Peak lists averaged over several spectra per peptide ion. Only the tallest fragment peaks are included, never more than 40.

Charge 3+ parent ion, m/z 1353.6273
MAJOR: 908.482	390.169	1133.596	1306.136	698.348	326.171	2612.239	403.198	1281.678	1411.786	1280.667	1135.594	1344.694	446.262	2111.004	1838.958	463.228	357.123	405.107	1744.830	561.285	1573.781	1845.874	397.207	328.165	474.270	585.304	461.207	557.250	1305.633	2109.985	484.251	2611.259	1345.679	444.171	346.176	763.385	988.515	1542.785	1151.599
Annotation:
446.26,y4
561.29,y5
698.35,y6
908.48,y8
1133.60,y10
1280.67,y11
1744.83,y15
1845.87,y16
2109.99,y18
2611.26,y23
1306.14,y23 2+
390.17,b3
461.21,b4
326.17,b3-CH4SO
397.21,b4-CH4SO
328.17,int(PTF-H2O)
346.18,int(PTF)
403.20,int(PTFG)
405.11,int(C[+57.0215]DE)
463.23,int(PLHD)
1281.68,y11 13C
2111.00,y18 13C
2612.24,y23 13C
Assignment: M[+15.9949]IEAC[+57.0215]DENTIGVVPTFGVTYTGN[+0.9840]YEFPQPLHDALDK
Estimated probability: 0.90
Alternative assignments: n/a
Modifications: oxidation on M1, carbamidomethylation on C5 and deamidation on N23
Formula: C180H268N42O61S2
Calculated mass: 4057.8602 Da
Backbone bonds with an ion: 12 of 35
Order taken from the database: M1-E3, C5-V13, P14-V18, T19-Y20, G22-E25, P27-Q28, P29-L30, A33-K36

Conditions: Taxonomy: Escherichia coli. Dissociation method: HCD.